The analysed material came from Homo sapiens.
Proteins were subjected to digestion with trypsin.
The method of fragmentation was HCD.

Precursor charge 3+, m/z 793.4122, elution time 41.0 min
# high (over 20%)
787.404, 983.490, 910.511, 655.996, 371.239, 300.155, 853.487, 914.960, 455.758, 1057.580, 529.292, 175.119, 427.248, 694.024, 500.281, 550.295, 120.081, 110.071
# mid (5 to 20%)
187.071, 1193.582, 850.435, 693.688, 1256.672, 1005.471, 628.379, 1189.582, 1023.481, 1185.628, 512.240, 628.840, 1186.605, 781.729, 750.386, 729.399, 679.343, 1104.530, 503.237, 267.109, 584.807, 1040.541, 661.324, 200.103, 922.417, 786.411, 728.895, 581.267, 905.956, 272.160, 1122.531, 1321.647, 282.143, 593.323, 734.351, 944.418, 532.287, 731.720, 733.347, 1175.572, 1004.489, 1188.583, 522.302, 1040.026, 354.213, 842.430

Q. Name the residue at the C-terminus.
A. It is arginine (R).

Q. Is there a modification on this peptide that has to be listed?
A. No, none to report.

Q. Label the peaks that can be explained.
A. 175.119: y1, 371.239: y3, 500.281: y4, 628.379: y5, 853.487: y7, 427.248: y7 2+, 910.511: y8, 455.758: y8 2+, 1057.580: y9, 529.292: y9 2+, 1185.628: y10, 593.323: y10 2+, 1256.672: y11, 628.840: y11 2+, 728.895: y13 2+, 786.411: y14 2+, 850.435: y15 2+, 914.960: y16 2+, 983.490: y17 2+, 1040.026: y18 2+, 693.688: y18 3+, 187.071: b2, 300.155: b3, 550.295: b5, 679.343: b6, 922.417: b8, 1023.481: b9, 512.240: b9 2+, 1122.531: b10, 1193.582: b11, 1321.647: b12, 661.324: b12 2+, 1004.489: b18 2+, 354.213: y3-NH3, 1040.541: y9-NH3, 584.807: y10-NH3 2+, 905.956: y16-H2O 2+, 282.143: b3-H2O, 532.287: b5-H2O, 1005.471: b9-H2O, 503.237: b9-H2O 2+, 1104.530: b10-H2O, 1175.572: b11-H2O, 272.160: a3, 522.302: a5, 787.404: parent-H2O 3+, 200.103: int. AQ, 267.109: int. HE, 110.071: immonium H, 120.081: immonium F, 694.024: y18 3+ isotope, 729.399: y13 2+ isotope

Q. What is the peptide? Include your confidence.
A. EGLIHEQDTVAQFGPQKEPVR [90%]